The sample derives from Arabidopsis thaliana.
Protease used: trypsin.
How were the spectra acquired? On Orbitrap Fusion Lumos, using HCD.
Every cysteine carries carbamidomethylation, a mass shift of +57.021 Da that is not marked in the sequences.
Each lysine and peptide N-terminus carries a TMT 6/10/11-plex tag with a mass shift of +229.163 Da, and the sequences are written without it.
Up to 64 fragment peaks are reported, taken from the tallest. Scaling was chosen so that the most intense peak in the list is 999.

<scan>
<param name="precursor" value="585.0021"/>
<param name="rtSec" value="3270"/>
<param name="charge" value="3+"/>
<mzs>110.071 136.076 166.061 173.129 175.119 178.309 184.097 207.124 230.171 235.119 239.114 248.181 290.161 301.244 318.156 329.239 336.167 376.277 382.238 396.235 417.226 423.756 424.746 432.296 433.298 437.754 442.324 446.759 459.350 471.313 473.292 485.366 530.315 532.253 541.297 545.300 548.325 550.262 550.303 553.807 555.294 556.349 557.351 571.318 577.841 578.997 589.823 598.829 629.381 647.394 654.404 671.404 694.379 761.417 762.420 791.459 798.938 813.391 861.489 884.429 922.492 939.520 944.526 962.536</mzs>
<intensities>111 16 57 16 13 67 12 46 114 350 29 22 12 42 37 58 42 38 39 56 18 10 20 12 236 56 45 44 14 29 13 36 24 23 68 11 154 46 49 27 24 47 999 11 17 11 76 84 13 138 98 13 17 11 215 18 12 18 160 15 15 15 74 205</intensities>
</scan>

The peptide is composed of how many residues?
It contains 12 residues.

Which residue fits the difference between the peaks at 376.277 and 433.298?
The gap amounts to 57.021; the matching residue is glycine (G) at residue mass 57.021.

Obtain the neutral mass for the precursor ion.
Subtract 1.00728 from the m/z and multiply the result by 3: 1751.984 Da.

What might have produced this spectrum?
{"VIDPHTVDVDGK": "99%"}

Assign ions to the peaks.
m/z 110.071: imm(H)
m/z 207.124: PH-CO internal
m/z 230.171: tag ion
m/z 235.119: PH internal
m/z 239.114: HT internal
m/z 301.244: a1
m/z 318.156: PHT-H2O internal
m/z 329.239: b1
m/z 336.167: PHT internal
m/z 376.277: y1
m/z 396.235: b5^2
m/z 433.298: y2
m/z 437.754: b6-H2O^2
m/z 442.324: b2
m/z 446.759: b6^2
m/z 530.315: y3-H2O
m/z 541.297: y8-H2O^2
m/z 548.325: y3
m/z 550.262: PHTVD internal
m/z 550.303: y8^2
m/z 553.807: b8^2
m/z 557.351: b3
m/z 578.997: p-H2O^3
m/z 589.823: y9-H2O^2
m/z 598.829: y9^2
m/z 629.381: y4-H2O
m/z 647.394: y4
m/z 654.404: b4
m/z 762.420: y5
m/z 791.459: b5
m/z 861.489: y6
m/z 944.526: y7-H2O
m/z 962.536: y7

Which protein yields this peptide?
Glutathione reductase, chloroplastic (EMB2360, P42770), residues 210 to 221 (shared; other genes: 2).

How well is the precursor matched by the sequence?
The m/z calculates to 585.0014, so the error is +1.2 ppm.

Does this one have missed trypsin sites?
Zero missed sites.

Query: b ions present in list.
b1, b2, b3, b4, b5, b6 and b8.